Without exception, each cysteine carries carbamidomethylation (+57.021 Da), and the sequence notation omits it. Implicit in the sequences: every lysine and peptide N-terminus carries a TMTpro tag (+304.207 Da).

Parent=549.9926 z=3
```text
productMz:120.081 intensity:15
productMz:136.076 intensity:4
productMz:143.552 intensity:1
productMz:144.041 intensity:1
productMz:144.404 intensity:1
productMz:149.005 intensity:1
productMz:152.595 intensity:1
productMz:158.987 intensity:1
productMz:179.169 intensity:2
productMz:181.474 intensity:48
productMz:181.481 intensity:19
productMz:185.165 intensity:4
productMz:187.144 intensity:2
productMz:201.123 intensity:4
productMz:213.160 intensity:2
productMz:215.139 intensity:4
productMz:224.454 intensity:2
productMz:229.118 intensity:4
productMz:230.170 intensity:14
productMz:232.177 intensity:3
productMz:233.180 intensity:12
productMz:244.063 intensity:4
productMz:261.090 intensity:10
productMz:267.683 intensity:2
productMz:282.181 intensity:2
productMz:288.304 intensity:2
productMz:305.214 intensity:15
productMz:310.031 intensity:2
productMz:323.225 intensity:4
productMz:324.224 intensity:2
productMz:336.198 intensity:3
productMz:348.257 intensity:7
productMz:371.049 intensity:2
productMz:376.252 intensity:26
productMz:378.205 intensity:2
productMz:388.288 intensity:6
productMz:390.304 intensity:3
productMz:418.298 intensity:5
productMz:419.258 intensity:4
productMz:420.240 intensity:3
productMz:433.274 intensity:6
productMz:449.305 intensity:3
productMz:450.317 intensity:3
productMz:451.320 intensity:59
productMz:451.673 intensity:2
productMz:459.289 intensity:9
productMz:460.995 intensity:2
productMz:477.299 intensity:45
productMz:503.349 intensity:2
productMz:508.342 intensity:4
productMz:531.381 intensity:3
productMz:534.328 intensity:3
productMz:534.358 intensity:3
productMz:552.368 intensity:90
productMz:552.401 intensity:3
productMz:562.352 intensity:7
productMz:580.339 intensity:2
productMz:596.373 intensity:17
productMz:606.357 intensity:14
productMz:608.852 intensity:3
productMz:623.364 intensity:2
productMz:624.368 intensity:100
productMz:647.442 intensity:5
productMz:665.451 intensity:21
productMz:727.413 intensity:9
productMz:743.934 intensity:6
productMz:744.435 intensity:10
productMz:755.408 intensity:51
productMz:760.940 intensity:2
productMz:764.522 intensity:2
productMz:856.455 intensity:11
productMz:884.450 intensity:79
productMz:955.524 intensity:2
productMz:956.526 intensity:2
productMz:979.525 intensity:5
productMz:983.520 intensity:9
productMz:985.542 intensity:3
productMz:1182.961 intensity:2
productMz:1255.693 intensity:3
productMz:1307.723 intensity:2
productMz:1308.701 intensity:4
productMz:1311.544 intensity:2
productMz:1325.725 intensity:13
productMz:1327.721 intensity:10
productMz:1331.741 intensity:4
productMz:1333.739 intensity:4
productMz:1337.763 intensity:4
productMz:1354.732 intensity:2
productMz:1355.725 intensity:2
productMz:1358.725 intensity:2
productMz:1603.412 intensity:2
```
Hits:
- ATFMEVLTK [confident]
Formula: C63[13C]14H128N12[15N]4O20S
Precursor error: -0.2 ppm
Share of listed intensity explained: 70%
Cleavages seen: 8 of 8
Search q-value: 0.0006
Order not fixed by the main ion series: none
Fragment matches: 120.081 Imm-F, 185.165 internal VL-CO, 187.144 internal LT-CO, 201.123 internal EV-CO, 213.160 internal VL, 215.139 internal LT, 229.118 internal EV, 261.090 internal ME, 267.683 y2-H2O²⁺, 305.214 cleaved tag, 324.224 y3-H2O²⁺, 348.257 a1, 376.252 b1, 449.305 a2, 451.320 y1, 459.289 b2-H2O, 477.299 b2, 534.358 y2-H2O, 552.368 y2, 596.373 a3, 606.357 b3-H2O, 624.368 b3, 647.442 y3-H2O, 665.451 y3, 727.413 a4, 755.408 b4, 764.522 y4, 856.455 a5, 884.450 b5, 955.524 a6, 956.526 a6 iso1, 983.520 b6, 1255.693 y8-NH3

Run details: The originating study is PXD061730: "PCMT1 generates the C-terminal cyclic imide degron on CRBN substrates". The study's record names Homo sapiens and Mus musculus. The study tests whether the enzyme PCMT1 forms the C-terminal cyclic imide degron recognised by cereblon (CRBN), and how PCMT1 and CRBN regulate substrates such as GLUL and PPA1. The deposited runs are high-pH fractions of one TMT-multiplexed proteome of hippocampus from wild-type and Crbn knockout mice, with 4 mice per genotype. Sample details: run type: fraction series; material: hippocampus; tmt channels: wild type and Crbn knockout mice (4 each); fraction: 4. The sample was digested using trypsin. How were the spectra acquired? On Orbitrap Eclipse, using HCD.